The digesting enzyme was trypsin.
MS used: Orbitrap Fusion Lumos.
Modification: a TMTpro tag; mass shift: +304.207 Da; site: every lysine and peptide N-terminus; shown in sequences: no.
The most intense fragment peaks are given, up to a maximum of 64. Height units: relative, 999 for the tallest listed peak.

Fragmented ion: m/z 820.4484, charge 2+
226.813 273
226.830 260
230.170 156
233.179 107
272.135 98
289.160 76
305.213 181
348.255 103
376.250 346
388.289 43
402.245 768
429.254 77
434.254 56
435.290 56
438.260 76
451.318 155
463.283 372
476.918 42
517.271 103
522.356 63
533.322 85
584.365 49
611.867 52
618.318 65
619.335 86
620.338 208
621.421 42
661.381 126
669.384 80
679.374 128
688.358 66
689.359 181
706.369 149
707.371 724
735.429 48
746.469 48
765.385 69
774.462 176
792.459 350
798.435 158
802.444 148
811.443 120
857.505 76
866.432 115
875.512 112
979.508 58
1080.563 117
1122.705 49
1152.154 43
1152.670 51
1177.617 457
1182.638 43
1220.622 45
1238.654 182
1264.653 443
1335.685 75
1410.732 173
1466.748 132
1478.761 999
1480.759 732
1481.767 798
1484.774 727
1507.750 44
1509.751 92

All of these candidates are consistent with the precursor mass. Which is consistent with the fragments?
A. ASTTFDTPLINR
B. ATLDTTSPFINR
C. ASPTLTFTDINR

ASPTLTFTDINR, listed as C. Matched b and y ions: 7 for A, 5 for B and 16 for C.

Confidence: confident, 99%
Annotated peaks:
289.160: y2
402.245: y3
517.271: y4
618.318: y5
765.385: y6
866.432: y7
979.508: y8
1080.563: y9
1177.617: y10
1264.653: y11
376.250: b1
463.283: b2
661.381: b4
774.462: b5
875.512: b6
1238.654: b9
272.135: y2-NH3
857.505: b6-H2O
348.255: a1
435.290: a2
746.469: a5
811.443: precursor-H2O²⁺
305.213: cleaved tag